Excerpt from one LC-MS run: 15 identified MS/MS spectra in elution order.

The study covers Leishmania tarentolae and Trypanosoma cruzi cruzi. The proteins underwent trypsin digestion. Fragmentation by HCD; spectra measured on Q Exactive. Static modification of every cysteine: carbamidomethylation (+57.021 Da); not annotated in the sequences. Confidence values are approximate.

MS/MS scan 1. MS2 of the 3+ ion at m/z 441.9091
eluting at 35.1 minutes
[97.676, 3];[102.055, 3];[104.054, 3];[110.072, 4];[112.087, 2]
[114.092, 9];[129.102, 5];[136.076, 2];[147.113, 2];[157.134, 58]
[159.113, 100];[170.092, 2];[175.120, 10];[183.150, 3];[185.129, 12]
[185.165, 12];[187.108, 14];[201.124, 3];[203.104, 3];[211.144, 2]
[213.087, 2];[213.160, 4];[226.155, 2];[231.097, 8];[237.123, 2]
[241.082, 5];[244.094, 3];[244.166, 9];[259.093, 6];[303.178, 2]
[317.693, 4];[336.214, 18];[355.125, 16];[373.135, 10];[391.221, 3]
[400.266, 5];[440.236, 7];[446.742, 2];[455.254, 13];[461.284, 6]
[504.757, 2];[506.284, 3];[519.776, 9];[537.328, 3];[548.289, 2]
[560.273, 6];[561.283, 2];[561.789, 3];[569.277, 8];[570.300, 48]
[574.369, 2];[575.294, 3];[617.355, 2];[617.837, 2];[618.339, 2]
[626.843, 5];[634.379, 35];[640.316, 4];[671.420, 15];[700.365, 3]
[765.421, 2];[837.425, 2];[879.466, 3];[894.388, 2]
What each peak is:
102.055	imm. E
110.072	imm. H
112.087	imm. R-NH3
157.134	a2
175.120	y1
185.129	b2
303.178	y2
440.236	y3
446.742	y7-NH3 2+
455.254	y7 2+
519.776	y8 2+
561.789	y9-NH3 2+
569.277	y4
570.300	y9 2+
617.837	y10-H2O 2+
618.339	y10-H2O 2+ isotope
626.843	y10 2+
640.316	y5
Ranked matches: {"ALTELRAEHQR": 0.99}
Mods: none; Theoretical neutral mass: 1322.7055 Da; Bond coverage: 9 of 10; Source protein: Mitochondrial RNA binding complex 1 subunit (LtaPh_1615700, A0A640KEJ1)
Likely co-fragmented peptide: SVEENMPHRPK [z=3] - y1 147.113, b2 187.108, y2 244.166, y3 400.266, y4 537.328, y5 634.379, y6 765.421, y7 879.466

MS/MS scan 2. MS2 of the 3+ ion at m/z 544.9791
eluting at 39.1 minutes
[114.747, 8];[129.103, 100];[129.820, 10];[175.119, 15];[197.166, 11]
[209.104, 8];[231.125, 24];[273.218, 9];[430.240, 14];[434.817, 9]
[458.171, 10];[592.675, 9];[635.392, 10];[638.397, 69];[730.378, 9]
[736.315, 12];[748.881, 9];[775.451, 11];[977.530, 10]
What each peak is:
175.119	y1
638.397	y6
730.378	b7
775.451	y7
977.530	b9-H2O
Ranked matches: {"KLQGSTDKHPGLVPR": 0.90}
Mods: none; Theoretical neutral mass: 1631.9107 Da; Bond coverage: 4 of 14; Source protein: Uncharacterized protein (LtaPh_3120600, A0A640KP81)

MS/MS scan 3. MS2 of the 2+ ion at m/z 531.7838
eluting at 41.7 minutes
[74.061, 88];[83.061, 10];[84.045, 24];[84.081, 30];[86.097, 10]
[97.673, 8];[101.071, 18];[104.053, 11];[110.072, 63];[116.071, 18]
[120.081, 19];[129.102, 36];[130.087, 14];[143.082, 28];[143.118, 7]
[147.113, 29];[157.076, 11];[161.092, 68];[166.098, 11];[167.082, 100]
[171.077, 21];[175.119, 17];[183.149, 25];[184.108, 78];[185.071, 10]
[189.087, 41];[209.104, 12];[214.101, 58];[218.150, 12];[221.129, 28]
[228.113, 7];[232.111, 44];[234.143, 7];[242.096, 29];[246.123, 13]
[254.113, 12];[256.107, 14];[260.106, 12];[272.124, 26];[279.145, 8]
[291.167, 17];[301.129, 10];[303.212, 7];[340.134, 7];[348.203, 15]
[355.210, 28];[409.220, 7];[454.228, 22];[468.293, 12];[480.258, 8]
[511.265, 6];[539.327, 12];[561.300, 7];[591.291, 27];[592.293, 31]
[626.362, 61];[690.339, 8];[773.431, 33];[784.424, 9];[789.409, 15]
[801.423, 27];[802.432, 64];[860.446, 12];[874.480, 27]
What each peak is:
74.061	a1
84.081	imm. K-NH3
86.097	imm. L/I
110.072	imm. H
120.081	imm. F
129.102	y1-H2O
130.087	y1-NH3
147.113	y1
161.092	a2
171.077	b2-H2O
189.087	b2
218.150	y2
272.124	b3-H2O
355.210	y3
409.220	int. SALH
468.293	y4
539.327	y5
626.362	y6
773.431	y7
874.480	y8
Ranked matches: {"TSTFSALHAK": 0.99}
Mods: none; Theoretical neutral mass: 1061.5506 Da; Bond coverage: 8 of 9

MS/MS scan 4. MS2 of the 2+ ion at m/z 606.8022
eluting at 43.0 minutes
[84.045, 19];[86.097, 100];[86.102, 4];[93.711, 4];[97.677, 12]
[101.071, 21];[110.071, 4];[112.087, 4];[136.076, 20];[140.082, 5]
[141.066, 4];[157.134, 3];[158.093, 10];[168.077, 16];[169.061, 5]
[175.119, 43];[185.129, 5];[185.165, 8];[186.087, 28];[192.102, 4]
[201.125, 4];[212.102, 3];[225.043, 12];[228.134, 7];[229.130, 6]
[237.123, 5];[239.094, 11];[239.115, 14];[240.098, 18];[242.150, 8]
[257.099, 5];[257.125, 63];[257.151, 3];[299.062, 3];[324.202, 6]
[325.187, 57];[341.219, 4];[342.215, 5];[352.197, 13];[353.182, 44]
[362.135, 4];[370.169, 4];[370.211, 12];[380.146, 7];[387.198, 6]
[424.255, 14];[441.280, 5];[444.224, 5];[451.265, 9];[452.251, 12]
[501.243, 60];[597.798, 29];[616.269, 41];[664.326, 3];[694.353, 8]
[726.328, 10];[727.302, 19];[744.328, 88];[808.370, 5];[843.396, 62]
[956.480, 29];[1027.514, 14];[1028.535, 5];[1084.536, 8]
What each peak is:
84.045	imm. Q-NH3
86.097	imm. L/I
101.071	a1
112.087	imm. R-NH3
157.134	int. AL-CO
158.093	a2
168.077	b2-H2O
169.061	b2-NH3
175.119	y1
185.129	int. AL
186.087	b2
212.102	int. GGP
228.134	int. VQ
229.130	a3
239.115	b3-H2O
240.098	b3-NH3
242.150	int. GAL
257.125	b3
341.219	int. LVQ
342.215	a4
352.197	b4-H2O
353.182	b4-NH3
370.169	y3-NH3
370.211	b4
387.198	y3
444.224	y4
451.265	b5-H2O
452.251	b5-NH3
501.243	y5
597.798	p-H2O 2+
616.269	y6
694.353	b7-H2O
727.302	y7-NH3
744.328	y7
843.396	y8
956.480	y9
1027.514	y10
1084.536	y11
Ranked matches: {"QGALVQDGGPDR": 0.99}
Mods: none; Theoretical neutral mass: 1211.5895 Da; Bond coverage: 10 of 11; Source protein: Uncharacterized protein (LtaPh_2719700, A0A640KKQ5)

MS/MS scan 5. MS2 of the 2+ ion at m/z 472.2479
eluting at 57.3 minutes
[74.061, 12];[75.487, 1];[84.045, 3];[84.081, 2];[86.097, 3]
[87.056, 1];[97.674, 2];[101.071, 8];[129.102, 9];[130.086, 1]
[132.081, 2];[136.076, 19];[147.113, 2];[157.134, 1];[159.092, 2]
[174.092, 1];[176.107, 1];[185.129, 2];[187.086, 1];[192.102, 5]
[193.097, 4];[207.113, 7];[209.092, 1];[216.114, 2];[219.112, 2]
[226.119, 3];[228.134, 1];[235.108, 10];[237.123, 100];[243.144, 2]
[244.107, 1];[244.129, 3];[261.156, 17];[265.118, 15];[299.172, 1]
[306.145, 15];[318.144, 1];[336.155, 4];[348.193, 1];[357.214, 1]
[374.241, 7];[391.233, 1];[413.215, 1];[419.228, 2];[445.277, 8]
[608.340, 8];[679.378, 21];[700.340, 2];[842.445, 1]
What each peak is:
74.061	a1
84.081	imm. K-NH3
86.097	imm. L/I
87.056	imm. N
129.102	y1-H2O
130.086	y1-NH3
136.076	imm. Y
147.113	y1
157.134	int. AL-CO
185.129	int. AL
207.113	int. YA-CO
228.134	int. LN
235.108	int. YA
237.123	a2
243.144	y2-H2O
244.129	y2-NH3
261.156	y2
265.118	b2
299.172	int. ALN
306.145	int. AYA
318.144	b3-H2O
336.155	b3
348.193	int. YAL
357.214	y3-NH3
374.241	y3
413.215	y7-NH3 2+
419.228	int. AYAL
445.277	y4
608.340	y5
679.378	y6
842.445	y7
Ranked matches: {"TYAYALNK": 0.99}
Mods: none; Theoretical neutral mass: 942.4811 Da; Bond coverage: 7 of 7; Source protein: Uncharacterized protein (LtaPh_2209500, A0A640KGX4)

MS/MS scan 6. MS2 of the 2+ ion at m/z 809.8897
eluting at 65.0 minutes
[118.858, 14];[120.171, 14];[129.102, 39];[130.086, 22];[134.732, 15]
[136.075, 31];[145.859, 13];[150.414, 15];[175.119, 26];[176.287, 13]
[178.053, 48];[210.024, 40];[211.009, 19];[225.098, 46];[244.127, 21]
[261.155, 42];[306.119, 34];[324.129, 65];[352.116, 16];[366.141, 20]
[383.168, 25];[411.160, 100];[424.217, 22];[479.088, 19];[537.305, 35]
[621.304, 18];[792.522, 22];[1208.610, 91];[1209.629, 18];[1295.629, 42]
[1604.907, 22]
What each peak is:
129.102	y1-H2O
130.086	y1-NH3
136.075	imm. Y
225.098	int. HS
244.127	y2-NH3
261.155	y2
306.119	b3-H2O
324.129	b3
383.168	a4
411.160	b4
424.217	y3
537.305	y4
621.304	b6
1208.610	y11
1295.629	y12
Ranked matches: {"GEHSPLTSTGDLYNK": 0.90}
Mods: none; Theoretical neutral mass: 1617.7635 Da; Bond coverage: 6 of 14; Source protein: Uncharacterized protein (LtaPh_2710600, A0A640KKI3)

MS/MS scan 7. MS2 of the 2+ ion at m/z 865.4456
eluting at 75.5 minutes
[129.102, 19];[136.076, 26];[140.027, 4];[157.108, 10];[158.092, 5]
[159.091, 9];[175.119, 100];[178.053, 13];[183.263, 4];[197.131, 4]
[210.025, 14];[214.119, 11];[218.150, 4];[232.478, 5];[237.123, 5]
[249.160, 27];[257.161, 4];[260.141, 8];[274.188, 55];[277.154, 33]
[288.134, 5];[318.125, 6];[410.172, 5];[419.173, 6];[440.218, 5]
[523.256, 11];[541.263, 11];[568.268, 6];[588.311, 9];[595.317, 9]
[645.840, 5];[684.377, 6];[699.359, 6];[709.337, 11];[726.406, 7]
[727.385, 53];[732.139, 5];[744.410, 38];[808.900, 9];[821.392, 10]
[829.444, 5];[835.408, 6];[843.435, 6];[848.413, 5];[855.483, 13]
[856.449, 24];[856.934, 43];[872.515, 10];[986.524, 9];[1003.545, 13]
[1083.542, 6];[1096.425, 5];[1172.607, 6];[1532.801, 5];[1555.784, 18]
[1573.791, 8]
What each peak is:
136.076	imm. Y
157.108	y1-H2O
158.092	y1-NH3
159.091	imm. W
175.119	y1
249.160	a2
260.141	int. MK
277.154	b2
288.134	int. TW
318.125	int. WM
419.173	int. TWM
440.218	b3
523.256	b4-H2O
541.263	b4
595.317	y10 2+
645.840	y11 2+
709.337	b5-H2O
726.406	y7-H2O
744.410	y7
808.900	y13 2+
855.483	y8-NH3
856.449	p-H2O 2+
856.934	p-NH3 2+
872.515	y8
986.524	y9-NH3
1003.545	y9
1083.542	b8
1172.607	y10-NH3
1555.784	b13
Ranked matches: {"IYYTWMKPGSATRR": 0.99}
Mods: none; Theoretical neutral mass: 1728.8770 Da; Bond coverage: 9 of 13; Source protein: Uncharacterized protein (LtaPh_3618400, A0A640KW77)

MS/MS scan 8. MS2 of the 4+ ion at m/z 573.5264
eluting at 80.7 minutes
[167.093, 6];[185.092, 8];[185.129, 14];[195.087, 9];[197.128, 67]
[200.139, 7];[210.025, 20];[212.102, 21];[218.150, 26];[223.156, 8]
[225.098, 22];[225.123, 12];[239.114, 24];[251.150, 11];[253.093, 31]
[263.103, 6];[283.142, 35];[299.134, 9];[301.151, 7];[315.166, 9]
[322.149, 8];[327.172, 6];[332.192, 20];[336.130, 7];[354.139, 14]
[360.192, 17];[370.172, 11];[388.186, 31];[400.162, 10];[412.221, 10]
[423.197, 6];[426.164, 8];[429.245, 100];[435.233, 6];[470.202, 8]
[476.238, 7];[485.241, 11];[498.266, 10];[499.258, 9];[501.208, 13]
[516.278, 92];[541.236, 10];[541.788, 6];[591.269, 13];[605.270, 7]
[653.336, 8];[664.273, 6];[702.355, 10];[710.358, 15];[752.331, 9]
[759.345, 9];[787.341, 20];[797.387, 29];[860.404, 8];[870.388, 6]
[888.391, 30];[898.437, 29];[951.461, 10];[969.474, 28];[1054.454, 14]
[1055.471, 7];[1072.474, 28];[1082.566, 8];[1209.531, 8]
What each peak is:
167.093	int. GH-CO
185.092	int. PS
185.129	int. LA
195.087	int. GH
197.128	a2
200.139	y2-H2O
212.102	int. PN
218.150	y2
223.156	int. HL-CO
225.098	int. SH
225.123	b2
239.114	int. HT
251.150	int. HL
253.093	int. DH
263.103	int. FD
283.142	int. PNA
299.134	int. SPN
315.166	y3-NH3
322.149	int. PSH
327.172	y6 2+
332.192	y3
336.130	int. DHT-H2O
354.139	int. DHT
360.192	a3
370.172	b3-H2O
388.186	b3
400.162	int. FDH
412.221	y4-NH3
423.197	int. HTPS
426.164	int. YFD
429.245	y4
435.233	int. PSHL
476.238	y10-H2O 2+
485.241	y10 2+
498.266	y5-H2O
501.208	int. FDHT
516.278	y5
541.788	y11 2+
605.270	b10 2+
653.336	y6
702.355	y14 2+
710.358	y7
759.345	a6
787.341	b6
797.387	y8
888.391	b7
898.437	y9
951.461	y10-H2O
969.474	y10
1054.454	b9-H2O
1072.474	b9
1082.566	y11
1209.531	b10
Ranked matches: {"(pyro)-QLYFDHTPSHLATSGHSPNAK": 0.99}
Mods: cyclisation to pyroglutamate on the N-terminus; Theoretical neutral mass: 2290.0767 Da; Bond coverage: 15 of 20; Source protein: Uncharacterized protein (LtaPh_3007200, A0A640KLP6)

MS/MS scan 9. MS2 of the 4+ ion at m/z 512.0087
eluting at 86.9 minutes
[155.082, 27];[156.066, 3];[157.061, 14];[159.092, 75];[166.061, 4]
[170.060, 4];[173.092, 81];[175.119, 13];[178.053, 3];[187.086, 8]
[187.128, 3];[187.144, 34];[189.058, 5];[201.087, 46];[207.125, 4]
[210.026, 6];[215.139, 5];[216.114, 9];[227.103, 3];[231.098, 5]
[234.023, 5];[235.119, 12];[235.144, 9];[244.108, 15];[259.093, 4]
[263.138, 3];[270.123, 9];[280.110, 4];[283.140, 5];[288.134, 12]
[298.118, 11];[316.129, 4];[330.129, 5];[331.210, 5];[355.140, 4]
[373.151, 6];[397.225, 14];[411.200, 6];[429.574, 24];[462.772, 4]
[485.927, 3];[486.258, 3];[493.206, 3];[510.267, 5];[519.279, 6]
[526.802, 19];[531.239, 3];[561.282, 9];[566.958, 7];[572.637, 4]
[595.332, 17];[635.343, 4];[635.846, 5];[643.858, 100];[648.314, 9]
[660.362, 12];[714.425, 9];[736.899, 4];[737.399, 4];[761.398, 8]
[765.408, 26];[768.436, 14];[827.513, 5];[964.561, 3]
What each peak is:
159.092	imm. W
173.092	a2
175.119	y1
201.087	b2
207.125	int. PH-CO
216.114	int. WG-CO
231.098	int. EE-CO
235.119	int. PH
244.108	int. WG
259.093	int. EE
288.134	int. EW-CO
298.118	int. EW-H2O
316.129	int. EW
330.129	b3
355.140	int. EWG-H2O
373.151	int. EWG
397.225	y10 3+
429.574	y11 3+
462.772	y8 2+
519.279	int. PHQR
526.802	y9 2+
572.637	y14 3+
595.332	y10 2+
635.343	y11-NH3 2+
635.846	y11-NH3 2+ isotope
643.858	y11 2+
736.899	y12 2+
737.399	y12 2+ isotope
765.408	y13 2+
768.436	y7
Ranked matches: {"AEEWGWPHQRPPQTGLR": 0.99}
Mods: none; Theoretical neutral mass: 2044.0027 Da; Bond coverage: 10 of 16; Source protein: Large ribosomal subunit protein uL23m (LtaPh_2509400, A0A640KI00)

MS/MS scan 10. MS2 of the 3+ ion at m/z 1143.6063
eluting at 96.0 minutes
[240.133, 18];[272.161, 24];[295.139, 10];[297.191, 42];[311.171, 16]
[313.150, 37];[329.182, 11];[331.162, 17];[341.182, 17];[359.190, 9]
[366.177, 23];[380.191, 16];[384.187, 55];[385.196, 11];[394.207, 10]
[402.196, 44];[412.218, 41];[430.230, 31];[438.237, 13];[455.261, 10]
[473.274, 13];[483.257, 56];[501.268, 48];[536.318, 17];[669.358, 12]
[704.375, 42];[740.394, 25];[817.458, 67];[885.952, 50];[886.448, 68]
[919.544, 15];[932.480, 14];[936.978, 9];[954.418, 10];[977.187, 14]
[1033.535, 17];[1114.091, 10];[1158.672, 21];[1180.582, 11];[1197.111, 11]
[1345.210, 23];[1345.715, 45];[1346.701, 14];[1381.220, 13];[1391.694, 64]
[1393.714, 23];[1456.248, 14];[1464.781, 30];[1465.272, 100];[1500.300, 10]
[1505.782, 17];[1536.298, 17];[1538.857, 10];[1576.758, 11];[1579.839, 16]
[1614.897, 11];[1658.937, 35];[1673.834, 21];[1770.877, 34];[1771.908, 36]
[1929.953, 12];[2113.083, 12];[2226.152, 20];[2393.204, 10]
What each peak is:
240.133	int. AAP
272.161	b3
297.191	int. PAK
311.171	int. AAPA
329.182	int. AVSA
341.182	b4-H2O
359.190	b4
380.191	int. PPAN
412.218	b5-H2O
430.230	b5
455.261	int. PAKGT
473.274	a6
483.257	b6-H2O
501.268	b6
536.318	int. PAAPAK
669.358	b8
704.375	y6
740.394	b9
817.458	y7
885.952	y16 2+
886.448	y16 2+ isotope
932.480	y8
1033.535	y9
1180.582	y10
1197.111	y23 2+
1345.210	y26 2+
1345.715	y26 2+ isotope
1391.694	y12
1456.248	y29-NH3 2+
1464.781	y29 2+
1465.272	y29 2+ isotope
1500.300	y30 2+
1576.758	y14
1658.937	b19
1673.834	y15
1770.877	y16
2393.204	y23
Ranked matches: {"TAVSAAPAAPAKPAPAKGTPPANPNFTDIPVTTMR": 0.90}
Mods: none; Theoretical neutral mass: 3427.7922 Da; Bond coverage: 16 of 34; Source protein: Dihydrolipoamide acetyltransferase component of pyruvate dehydrogenase complex (LtaPh_3627200, A0A640KUM4)

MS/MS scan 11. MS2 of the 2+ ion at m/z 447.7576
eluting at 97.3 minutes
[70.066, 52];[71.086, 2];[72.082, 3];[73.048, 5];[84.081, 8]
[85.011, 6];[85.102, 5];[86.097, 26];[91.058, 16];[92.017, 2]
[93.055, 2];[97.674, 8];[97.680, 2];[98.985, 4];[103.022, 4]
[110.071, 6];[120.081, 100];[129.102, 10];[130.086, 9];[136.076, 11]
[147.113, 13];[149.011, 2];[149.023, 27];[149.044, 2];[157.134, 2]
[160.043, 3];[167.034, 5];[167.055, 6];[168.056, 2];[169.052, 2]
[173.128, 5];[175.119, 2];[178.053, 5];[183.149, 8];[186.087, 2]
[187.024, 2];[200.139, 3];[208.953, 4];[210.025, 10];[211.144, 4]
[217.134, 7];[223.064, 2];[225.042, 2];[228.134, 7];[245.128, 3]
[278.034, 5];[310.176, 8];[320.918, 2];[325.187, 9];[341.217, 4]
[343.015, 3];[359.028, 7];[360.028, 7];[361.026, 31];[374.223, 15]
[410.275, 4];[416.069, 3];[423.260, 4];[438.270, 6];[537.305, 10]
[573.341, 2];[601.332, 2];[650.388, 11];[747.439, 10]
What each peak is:
70.066	imm. P
84.081	imm. K-NH3
86.097	imm. L/I
120.081	imm. F
129.102	y1-H2O
130.086	y1-NH3
136.076	imm. Y
147.113	y1
183.149	int. PL-CO
200.139	int. LN-CO
211.144	int. PL
217.134	a2
228.134	int. LN
245.128	b2
310.176	y2
325.187	int. PLN
341.217	int. LNL
374.223	y6 2+
423.260	y3
438.270	int. PLNL
537.305	y4
601.332	int. PLNLY
650.388	y5
747.439	y6
Ranked matches: {"FPLNLYK": 0.99}
Mods: none; Theoretical neutral mass: 893.5011 Da; Bond coverage: 6 of 6; Source protein: Uncharacterized protein (LtaPh_3642500, A0A640KVA3)

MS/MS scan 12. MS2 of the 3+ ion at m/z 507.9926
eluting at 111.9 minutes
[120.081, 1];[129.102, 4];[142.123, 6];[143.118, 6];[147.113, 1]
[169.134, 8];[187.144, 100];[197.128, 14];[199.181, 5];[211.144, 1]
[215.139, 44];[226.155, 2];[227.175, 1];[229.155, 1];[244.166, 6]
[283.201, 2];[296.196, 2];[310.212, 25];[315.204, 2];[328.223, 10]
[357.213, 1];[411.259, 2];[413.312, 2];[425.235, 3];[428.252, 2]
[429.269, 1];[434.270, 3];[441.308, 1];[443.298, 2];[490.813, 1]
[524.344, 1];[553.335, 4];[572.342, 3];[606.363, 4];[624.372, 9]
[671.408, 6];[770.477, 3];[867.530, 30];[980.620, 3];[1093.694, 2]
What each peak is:
129.102	y1-H2O
147.113	y1
187.144	a2
197.128	b2-H2O
199.181	int. II-CO
211.144	int. LP
215.139	b2
226.155	y2-H2O
227.175	int. II
244.166	y2
296.196	int. PVV
310.212	b3-H2O
315.204	y3
328.223	b3
357.213	int. VEK
411.259	b4-H2O
428.252	int. VEKA
429.269	b4
434.270	y8 2+
441.308	int. IITL
443.298	y4
490.813	y9 2+
524.344	b5-H2O
553.335	int. PVVEK
572.342	y5
624.372	int. PVVEKA
671.408	y6
770.477	y7
867.530	y8
980.620	y9
1093.694	y10
Ranked matches: {"TIITLLPVVEKAPK": 0.99}
Mods: none; Theoretical neutral mass: 1520.9542 Da; Bond coverage: 12 of 13; Source protein: Mitochondrial RNA binding complex 1 subunit (LtaPh_2119400, A0A640KLW5)

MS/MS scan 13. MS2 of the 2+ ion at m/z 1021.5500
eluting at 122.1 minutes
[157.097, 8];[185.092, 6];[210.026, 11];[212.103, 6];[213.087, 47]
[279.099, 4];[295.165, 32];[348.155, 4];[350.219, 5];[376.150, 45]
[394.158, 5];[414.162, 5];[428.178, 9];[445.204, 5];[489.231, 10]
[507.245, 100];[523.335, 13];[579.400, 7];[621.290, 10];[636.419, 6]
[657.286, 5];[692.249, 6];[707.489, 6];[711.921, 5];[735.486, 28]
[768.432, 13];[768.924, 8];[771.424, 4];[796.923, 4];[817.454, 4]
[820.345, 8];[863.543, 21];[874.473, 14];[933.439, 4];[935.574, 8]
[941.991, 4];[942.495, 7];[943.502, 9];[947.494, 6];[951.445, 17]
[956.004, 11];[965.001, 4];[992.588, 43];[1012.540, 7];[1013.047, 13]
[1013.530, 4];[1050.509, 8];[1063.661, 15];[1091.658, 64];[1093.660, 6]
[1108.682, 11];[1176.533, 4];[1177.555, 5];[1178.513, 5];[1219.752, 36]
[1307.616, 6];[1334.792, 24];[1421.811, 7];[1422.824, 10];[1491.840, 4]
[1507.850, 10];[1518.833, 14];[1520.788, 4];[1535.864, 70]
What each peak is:
157.097	b2
185.092	int. PD-CO
212.103	int. NP
213.087	int. PD
279.099	int. DY
295.165	y2
376.150	int. PDY
414.162	int. DSNP
445.204	int. KDSN
489.231	y4-H2O
507.245	y4
523.335	b5
579.400	int. PLRLV
621.290	y5
636.419	b6
707.489	a7
735.486	b7
768.432	b14 2+
863.543	b8
874.473	b16 2+
933.439	y8-H2O
943.502	y16 2+
947.494	b17-NH3 2+
951.445	y8
956.004	b17 2+
992.588	b9
1012.540	p-H2O 2+
1013.047	p-NH3 2+
1050.509	y9
1063.661	a10
1091.658	b10
1219.752	b11
1307.616	y11
1334.792	b12
1421.811	b13
1422.824	b13 isotope
1507.850	a14
1518.833	b14-NH3
1535.864	b14
Ranked matches: {"GVPLRLVQEVKDSNPDYI": 0.99}
Mods: none; Theoretical neutral mass: 2041.0844 Da; Bond coverage: 13 of 17; Source protein: GTP-binding protein-like protein (LtaPh_2602600, A0A640KJ98)

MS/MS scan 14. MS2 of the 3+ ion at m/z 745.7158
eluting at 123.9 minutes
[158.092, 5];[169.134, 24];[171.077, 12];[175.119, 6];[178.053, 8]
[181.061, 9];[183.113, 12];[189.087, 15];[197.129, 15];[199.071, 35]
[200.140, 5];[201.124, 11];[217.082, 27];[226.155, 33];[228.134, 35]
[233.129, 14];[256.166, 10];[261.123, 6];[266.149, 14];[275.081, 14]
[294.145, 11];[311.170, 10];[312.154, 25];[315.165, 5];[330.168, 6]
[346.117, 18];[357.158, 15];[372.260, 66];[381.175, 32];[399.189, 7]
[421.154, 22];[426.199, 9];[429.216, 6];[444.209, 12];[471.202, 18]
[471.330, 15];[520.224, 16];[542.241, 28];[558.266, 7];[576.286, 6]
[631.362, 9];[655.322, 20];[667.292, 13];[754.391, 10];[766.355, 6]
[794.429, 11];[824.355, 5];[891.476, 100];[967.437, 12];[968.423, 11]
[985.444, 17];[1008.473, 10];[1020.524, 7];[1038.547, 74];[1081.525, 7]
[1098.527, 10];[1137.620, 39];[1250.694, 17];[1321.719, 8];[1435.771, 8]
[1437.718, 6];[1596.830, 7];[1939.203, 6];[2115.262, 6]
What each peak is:
169.134	int. PV-CO
183.113	int. SL-H2O
189.087	a2
197.129	int. PV
199.071	b2-H2O
200.140	int. LN-CO
201.124	int. SL
217.082	b2
226.155	int. PK
228.134	int. LN
233.129	int. PY-CO
261.123	int. PY
275.081	int. CN
311.170	int. NPV
312.154	b3-H2O
315.165	int. SLN
330.168	b3
346.117	int. CNA
357.158	int. PVC
372.260	y3
421.154	int. PYC
426.199	b4-H2O
444.209	b4
471.202	int. NPVC
471.330	y4
520.224	int. PYCV
542.241	int. PVCNA
631.362	y5
655.322	int. PVCNAL
794.429	y6
891.476	y7
967.437	b9-H2O
968.423	b9-NH3
985.444	b9
1038.547	y8
1098.527	b10
1137.620	y9
1250.694	y10
1435.771	y12
Ranked matches: {"ESLNPVCNALVFPYCVPKK": 0.99}
Mods: only the fixed ones; Theoretical neutral mass: 2234.1228 Da; Bond coverage: 12 of 18; Source protein: Uncharacterized protein (LtaPh_3663500, A0A640KWH9)

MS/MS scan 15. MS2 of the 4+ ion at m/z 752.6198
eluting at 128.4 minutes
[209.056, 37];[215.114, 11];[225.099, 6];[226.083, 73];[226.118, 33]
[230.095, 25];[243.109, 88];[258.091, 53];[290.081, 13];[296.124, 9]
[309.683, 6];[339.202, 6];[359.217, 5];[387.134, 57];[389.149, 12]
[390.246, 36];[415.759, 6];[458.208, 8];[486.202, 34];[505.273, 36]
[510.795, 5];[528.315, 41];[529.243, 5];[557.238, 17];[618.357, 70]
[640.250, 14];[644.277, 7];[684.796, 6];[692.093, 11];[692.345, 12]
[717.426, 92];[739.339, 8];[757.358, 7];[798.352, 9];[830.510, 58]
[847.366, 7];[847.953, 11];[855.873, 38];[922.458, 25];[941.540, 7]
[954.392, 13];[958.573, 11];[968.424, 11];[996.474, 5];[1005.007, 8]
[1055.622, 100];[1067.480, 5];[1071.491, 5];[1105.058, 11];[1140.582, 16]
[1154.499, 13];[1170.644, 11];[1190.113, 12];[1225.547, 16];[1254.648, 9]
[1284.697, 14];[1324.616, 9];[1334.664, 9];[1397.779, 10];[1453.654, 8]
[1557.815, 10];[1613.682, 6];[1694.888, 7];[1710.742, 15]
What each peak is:
215.114	a2
225.099	b2-H2O
226.083	b2-NH3
226.118	int. QP
230.095	int. PC-CO
243.109	b2
258.091	int. PC
290.081	int. CE
309.683	y5 2+
339.202	int. PQI
359.217	y6 2+
387.134	int. PCE
389.149	int. CEV
390.246	y3
415.759	y7 2+
486.202	int. PCEV
505.273	y4
528.315	y9 2+
557.238	int. PCEVA
618.357	y5
692.093	y23 4+
692.345	y23 4+ isotope
717.426	y6
830.510	y7
922.458	y23 3+
941.540	y8-NH3
958.573	y8
1005.007	y16 2+
1055.622	y9
1105.058	y18 2+
1140.582	y19 2+
1170.644	y10
1190.113	y20 2+
1254.648	y21 2+
1284.697	y11
1334.664	y22 2+
1397.779	y12
1557.815	y13
Ranked matches: {"NQPCEVASLWQHCLNDPQIVLDSKR": 0.99}
Mods: only the fixed ones; Theoretical neutral mass: 3006.4440 Da; Bond coverage: 18 of 24; Source protein: Uncharacterized protein (LtaPh_3001100, A0A640KMV1)